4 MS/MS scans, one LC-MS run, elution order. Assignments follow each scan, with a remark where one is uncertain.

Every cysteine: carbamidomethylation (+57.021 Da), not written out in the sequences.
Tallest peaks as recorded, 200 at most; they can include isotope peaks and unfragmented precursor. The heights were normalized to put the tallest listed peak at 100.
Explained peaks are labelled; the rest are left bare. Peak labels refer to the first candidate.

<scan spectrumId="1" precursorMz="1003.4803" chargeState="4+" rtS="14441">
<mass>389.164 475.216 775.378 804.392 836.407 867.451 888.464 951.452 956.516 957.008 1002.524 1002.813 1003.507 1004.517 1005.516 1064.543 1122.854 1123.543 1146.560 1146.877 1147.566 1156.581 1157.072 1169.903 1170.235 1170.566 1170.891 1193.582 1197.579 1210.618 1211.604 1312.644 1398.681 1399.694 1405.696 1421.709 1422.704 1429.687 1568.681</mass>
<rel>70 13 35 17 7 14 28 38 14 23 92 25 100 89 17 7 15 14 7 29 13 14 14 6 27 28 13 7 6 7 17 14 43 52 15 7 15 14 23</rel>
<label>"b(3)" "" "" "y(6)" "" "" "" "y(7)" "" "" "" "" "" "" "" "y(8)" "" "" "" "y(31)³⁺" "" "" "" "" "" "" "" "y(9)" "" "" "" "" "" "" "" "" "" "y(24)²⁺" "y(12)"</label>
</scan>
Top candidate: MAWLAAGAVPGKVEKVDASELATM(ox)DEMELFYDHLEK
Estimated probability: 40%
Not ruled out: MAWLAAGEAPGKVEKVDAAELATMDEMELFYDHLEK via the M+2 peak (confidence 20%)
The fragments do not clearly separate these candidates.

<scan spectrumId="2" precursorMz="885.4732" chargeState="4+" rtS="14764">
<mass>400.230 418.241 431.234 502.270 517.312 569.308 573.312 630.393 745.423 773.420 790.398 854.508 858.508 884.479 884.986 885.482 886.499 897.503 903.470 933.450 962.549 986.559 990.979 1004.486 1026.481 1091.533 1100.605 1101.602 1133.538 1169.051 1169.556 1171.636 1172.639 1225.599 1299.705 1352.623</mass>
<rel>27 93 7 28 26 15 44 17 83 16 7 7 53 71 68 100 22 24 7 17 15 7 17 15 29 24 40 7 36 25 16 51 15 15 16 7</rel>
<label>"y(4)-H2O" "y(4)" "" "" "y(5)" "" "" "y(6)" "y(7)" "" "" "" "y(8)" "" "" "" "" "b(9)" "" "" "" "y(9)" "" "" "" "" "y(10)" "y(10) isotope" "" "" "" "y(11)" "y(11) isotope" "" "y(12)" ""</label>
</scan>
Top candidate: EAKLPVTSAWGFGTPQLAEAALQANQLDLVSVGR via the M+1 peak
Estimated probability: 85%
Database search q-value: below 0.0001 | Protein match: XenA (xenA, Q88NF7) | Protein's organism: Pseudomonas putida | Order not shown by the fragments: E1-A9, W10-L22, S31-R34

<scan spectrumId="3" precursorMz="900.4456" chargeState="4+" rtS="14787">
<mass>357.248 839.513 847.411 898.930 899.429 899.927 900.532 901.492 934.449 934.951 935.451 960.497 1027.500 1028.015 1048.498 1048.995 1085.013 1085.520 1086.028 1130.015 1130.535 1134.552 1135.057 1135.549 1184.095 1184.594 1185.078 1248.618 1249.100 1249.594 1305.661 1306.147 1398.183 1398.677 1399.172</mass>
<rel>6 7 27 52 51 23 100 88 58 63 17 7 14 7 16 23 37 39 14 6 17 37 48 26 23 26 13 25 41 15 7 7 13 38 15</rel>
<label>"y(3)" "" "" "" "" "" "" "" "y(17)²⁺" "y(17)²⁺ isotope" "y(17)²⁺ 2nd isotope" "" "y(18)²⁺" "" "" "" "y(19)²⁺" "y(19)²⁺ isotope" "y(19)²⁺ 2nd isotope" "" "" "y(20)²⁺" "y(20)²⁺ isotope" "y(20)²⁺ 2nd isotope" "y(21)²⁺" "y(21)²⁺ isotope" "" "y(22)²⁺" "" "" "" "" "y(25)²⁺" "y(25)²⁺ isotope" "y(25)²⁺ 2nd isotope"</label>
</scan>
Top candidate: VLASAVEMGELEVVDWANSREDMISIDAHAPLK via the M+3 peak
Estimated probability: 60%

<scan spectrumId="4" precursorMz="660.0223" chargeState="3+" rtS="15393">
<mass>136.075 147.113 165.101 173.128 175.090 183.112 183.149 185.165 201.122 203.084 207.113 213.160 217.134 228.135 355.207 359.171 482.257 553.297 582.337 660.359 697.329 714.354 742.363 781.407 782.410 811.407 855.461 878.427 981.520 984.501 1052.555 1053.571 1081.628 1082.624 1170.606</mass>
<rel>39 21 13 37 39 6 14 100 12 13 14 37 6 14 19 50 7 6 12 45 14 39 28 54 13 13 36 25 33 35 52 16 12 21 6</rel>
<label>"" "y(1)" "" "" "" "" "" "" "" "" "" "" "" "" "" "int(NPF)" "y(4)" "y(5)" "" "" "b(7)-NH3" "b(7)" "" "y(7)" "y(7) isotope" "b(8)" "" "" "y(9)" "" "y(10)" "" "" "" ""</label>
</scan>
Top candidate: GALNPFNPLASLDIATSFK via the M+2 peak
Estimated probability: 90%
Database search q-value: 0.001 | Protein match: DUF748 domain-containing protein (PP_4704, Q88DW4) | Protein's organism: Pseudomonas putida | Order not shown by the fragments: G1-N7, S11-L12, D13-I14, T16-F18

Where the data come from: In terms of species, the sample is from Pseudomonas putida KT2440. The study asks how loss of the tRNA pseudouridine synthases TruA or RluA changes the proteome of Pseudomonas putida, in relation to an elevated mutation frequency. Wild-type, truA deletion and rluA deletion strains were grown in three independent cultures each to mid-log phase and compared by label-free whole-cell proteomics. Conditions of this sample: strain: PaW85 (KT2440 isogenic); material: whole cells; genotype: rluA deletion; medium: M9 glucose + casamino acids; time: mid-log phase. The proteins underwent trypsin digestion. Spectra from LTQ Orbitrap XL.